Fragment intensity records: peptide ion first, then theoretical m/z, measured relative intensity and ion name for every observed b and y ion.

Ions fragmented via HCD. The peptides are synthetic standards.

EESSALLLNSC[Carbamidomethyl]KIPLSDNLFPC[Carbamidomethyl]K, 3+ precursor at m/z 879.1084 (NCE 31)
404.196;9999 (y3)
1190.587;7563 (y10)
551.265;2058 (y4)
716.387;1999 (y12++)
259.092;1969 (b2)
980.451;1949 (y8)
595.797;1709 (y10++)
1010.024;1451 (y17++)
953.482;1398 (y16++)
1066.566;1164 (y18++)
307.143;1150 (y2)
896.940;961 (y15++)
1189.116;958 (y21++)
778.392;882 (y6)
617.278;827 (b6)
1303.672;652 (y11)
1093.535;618 (y9)
504.194;603 (b5)
1145.600;583 (y20++)
1445.730;571 (b13)
730.362;561 (b7)
893.419;505 (y7)
346.124;493 (b3)
839.918;413 (y14++)
843.446;378 (b8)
664.349;359 (y5)
1102.084;327 (y19++)
147.113;318 (y1)
1431.766;219 (y12)
1332.646;198 (b12)
1044.521;194 (b10)
433.157;122 (b4)

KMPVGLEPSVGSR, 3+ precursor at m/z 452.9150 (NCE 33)
602.326;9999 (y6)
505.273;5361 (y5)
301.666;4831 (y6++)
319.172;3000 (y3)
418.241;2463 (y4)
513.285;2269 (b5)
626.369;1921 (b6)
175.119;889 (y1)
755.412;883 (b7)
731.368;345 (y7)
260.143;301 (b2)
901.474;227 (y9)
456.264;179 (b4)
500.775;135 (y10++)
939.497;112 (b9)
357.195;89 (b3)
549.301;79 (y11++)
209.624;50 (y4++)
253.140;48 (y5++)

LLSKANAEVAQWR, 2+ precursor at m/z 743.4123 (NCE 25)
630.328;9999 (y11++)
1044.522;5810 (y9)
973.485;4470 (y8)
586.812;2624 (y10++)
560.294;2081 (y4)
788.405;2077 (y6)
513.340;1924 (b5)
859.442;1777 (y7)
1259.649;1499 (y11)
659.362;1387 (y5)
686.870;1349 (y12++)
698.420;1145 (b7)
442.302;1109 (b4)
627.382;939 (b6)
926.531;854 (b9)
227.175;842 (b2)
489.257;836 (y3)
827.462;690 (b8)
314.207;649 (b3)
361.198;641 (y2)
1125.626;615 (b11)
175.119;573 (y1)
997.568;464 (b10)
1172.617;360 (y10)
1311.706;333 (b12)

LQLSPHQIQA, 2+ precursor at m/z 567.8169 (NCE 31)
242.150;9999 (b2)
893.484;4106 (y8)
693.368;3991 (y6)
804.436;3818 (b7)
676.378;2702 (b6)
596.315;2066 (y5)
780.400;1855 (y7)
218.114;1233 (y2)
917.520;1070 (b8)
355.234;946 (b3)
459.256;858 (y4)
459.264;858 (b8++)

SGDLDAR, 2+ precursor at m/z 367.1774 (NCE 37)
246.156;9999 (y2)
175.119;3139 (y1)
145.061;2431 (b2)
361.183;1959 (y3)
474.267;1284 (y4)
260.088;949 (b3)
589.294;719 (y5)
646.315;707 (y6)

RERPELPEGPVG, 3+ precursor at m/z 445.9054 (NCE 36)
532.778;9999 (b9++)
504.267;3115 (b8++)
391.219;1379 (b6++)
334.677;687 (b5++)
439.746;302 (b7++)
581.304;166 (b10++)
781.432;96 (b6)
442.252;89 (b3)
286.151;73 (b2)
272.160;61 (y3)
668.347;50 (b5)
270.156;23 (b4++)
630.838;20 (b11++)
1064.548;16 (b9)
175.108;14 (y2)

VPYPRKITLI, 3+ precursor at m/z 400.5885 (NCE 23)
550.845;9999 (y9++)
502.319;895 (y8++)
840.567;640 (y7)
132.102;397 (y1)
420.787;295 (y7++)
534.832;257 (b9++)
245.186;136 (y2)
197.128;134 (b2)
346.234;51 (y3)
478.290;39 (b8++)
1003.630;35 (y8)
427.766;28 (b7++)
360.192;25 (b3)
854.525;12 (b7)
741.441;11 (b6)

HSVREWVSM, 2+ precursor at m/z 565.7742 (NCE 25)
795.390;9999 (b6)
447.733;7377 (b7++)
491.249;5742 (b8++)
993.482;5136 (y8)
894.458;4213 (b7)
237.090;3772 (y2)
150.058;3486 (y1)
906.450;3047 (y7)
398.198;2766 (b6++)
225.098;1933 (b2)
981.490;1474 (b8)
336.159;1300 (y3)

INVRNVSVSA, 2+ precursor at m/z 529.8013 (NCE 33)
177.087;9999 (y2)
882.516;4130 (b8)
783.447;3762 (b7)
696.415;1155 (b6)
392.227;1022 (b7++)
228.134;981 (b2)
831.468;476 (y8)
485.277;470 (b9++)
348.711;451 (b6++)
597.347;436 (b5)
945.511;411 (y9)
276.155;394 (y3)
732.400;276 (y7)
483.304;250 (b4)
969.548;207 (b9)
441.761;118 (b8++)
299.177;86 (b5++)
363.187;75 (y4)
327.203;63 (b3)
366.704;12 (y7++)

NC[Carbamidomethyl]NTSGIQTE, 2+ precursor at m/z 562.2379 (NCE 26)
275.081;9999 (b2)
249.108;1960 (y2)
490.171;1719 (b4)
747.309;990 (b7)
148.060;877 (y1)
389.124;608 (b3)

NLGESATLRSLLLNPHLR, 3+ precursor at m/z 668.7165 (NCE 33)
889.008;9999 (y16++)
795.976;2247 (y14++)
228.134;1130 (b2)
860.497;1120 (y15++)
522.315;738 (y4)
752.460;568 (y13++)
636.358;502 (y5)
716.941;477 (y12++)
175.119;366 (y1)
749.442;357 (y6)
862.526;275 (y7)
945.550;251 (y17++)
285.156;226 (b3)
1255.700;184 (b12)
1062.642;181 (y9)
261.661;143 (y4++)
666.417;117 (y11++)
414.198;116 (b4)
628.354;99 (b12++)
1142.616;93 (b11)
975.610;92 (y8)
1029.532;53 (b10)
288.203;52 (y2)
915.515;41 (b17++)
609.875;40 (y10++)
318.682;32 (y5++)
425.262;29 (y3)